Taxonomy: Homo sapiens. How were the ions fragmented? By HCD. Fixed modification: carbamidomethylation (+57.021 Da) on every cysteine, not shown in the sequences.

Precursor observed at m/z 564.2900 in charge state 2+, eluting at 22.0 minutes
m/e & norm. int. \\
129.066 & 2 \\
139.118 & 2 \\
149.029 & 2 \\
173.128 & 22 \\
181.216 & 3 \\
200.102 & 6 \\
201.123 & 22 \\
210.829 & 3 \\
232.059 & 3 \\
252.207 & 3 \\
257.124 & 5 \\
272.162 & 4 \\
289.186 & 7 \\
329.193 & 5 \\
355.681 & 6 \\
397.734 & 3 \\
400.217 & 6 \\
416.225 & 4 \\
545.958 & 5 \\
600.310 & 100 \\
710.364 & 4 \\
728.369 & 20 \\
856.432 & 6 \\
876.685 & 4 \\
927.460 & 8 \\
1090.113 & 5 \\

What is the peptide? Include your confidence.
SLAQQPSSPGR (fairly confident)

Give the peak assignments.
173.128 a2, 200.102 internal-AQ, 201.123 b2, 257.124 internal-QQ, 272.162 b3, 329.193 y3, 355.681 y7-H2O^2, 400.217 b4, 416.225 y4, 600.310 y6, 710.364 y7-H2O, 728.369 y7, 856.432 y8, 927.460 y9

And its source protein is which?
Sodium-dependent phosphate transport protein 3 (SLC17A2, O00624), residues 252 to 262.